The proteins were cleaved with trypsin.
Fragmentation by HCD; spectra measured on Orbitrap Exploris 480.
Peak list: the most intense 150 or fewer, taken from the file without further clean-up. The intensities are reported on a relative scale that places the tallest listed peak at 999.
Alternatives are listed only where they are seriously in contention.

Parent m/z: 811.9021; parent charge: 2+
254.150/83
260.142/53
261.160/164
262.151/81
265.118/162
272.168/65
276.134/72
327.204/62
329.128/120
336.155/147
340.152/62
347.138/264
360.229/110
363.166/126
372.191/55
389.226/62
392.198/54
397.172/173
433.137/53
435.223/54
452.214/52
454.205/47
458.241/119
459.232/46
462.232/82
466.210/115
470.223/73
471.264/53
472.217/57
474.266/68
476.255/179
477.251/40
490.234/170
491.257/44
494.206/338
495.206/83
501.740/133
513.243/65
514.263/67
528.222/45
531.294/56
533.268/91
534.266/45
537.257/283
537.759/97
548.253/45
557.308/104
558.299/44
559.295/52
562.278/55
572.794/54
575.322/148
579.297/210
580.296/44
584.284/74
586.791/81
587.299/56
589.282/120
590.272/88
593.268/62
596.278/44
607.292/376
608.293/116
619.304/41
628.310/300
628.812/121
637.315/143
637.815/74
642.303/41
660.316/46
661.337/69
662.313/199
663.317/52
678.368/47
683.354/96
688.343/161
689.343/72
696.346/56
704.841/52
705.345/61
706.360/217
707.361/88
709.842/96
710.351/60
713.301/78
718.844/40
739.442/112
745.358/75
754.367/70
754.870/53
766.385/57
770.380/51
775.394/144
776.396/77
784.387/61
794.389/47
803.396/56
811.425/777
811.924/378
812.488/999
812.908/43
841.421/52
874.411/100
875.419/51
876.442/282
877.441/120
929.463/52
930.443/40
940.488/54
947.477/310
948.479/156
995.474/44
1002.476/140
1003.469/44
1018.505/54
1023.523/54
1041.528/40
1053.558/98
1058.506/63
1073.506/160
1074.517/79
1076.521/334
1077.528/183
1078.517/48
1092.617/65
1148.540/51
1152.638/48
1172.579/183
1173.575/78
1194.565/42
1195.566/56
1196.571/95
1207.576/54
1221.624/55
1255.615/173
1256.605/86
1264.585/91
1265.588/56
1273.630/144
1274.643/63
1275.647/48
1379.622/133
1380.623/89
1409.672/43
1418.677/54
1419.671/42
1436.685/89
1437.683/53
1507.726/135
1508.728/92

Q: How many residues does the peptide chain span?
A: Its length is 14 residues.

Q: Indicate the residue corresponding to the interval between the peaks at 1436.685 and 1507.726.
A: The step is 71.041; alanine (A) has residue mass 71.037 and matches it.

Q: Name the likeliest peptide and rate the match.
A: TMKEPTWQAVTYAP (0.99)

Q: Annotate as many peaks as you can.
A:
int(TYA) 336.16
int(AVTY) 435.22
b4-H2O 472.22
b4 490.23
b8++ 501.74
int(PTWQ) 513.24
b9++ 537.26
b9++ M+1 537.76
int(PTWQA) 584.28
b10++ 586.79
b11-H2O++ 628.31
b11-H2O++ M+1 628.81
b11++ 637.32
b11++ M+1 637.82
int(PTWQAV) 683.35
b6 688.34
b6 M+1 689.34
b12-H2O++ 709.84
b12++ 718.84
b13-H2O++ 745.36
b13++ 754.37
b13++ M+1 754.87
precursor-NH3++ 803.40
b7 874.41
b7 M+1 875.42
b8 1002.48
y9-H2O 1018.51
b9 1073.51
b9 M+1 1074.52
b10 1172.58
b10 M+1 1173.58
b11-H2O 1255.62
b11 1273.63
b11 M+1 1274.64
b11 M+2 1275.65
b12-H2O 1418.68
b12-H2O M+1 1419.67
b12 1436.69
b12 M+1 1437.68
b13 1507.73
b13 M+1 1508.73

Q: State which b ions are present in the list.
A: b4, b6, b7, b8, b9, b10, b11, b12 and b13.

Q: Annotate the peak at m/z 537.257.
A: m/z 537.257 is assigned as b9++, that is, the first 9 residues (TMKEPTWQA), charge 2+.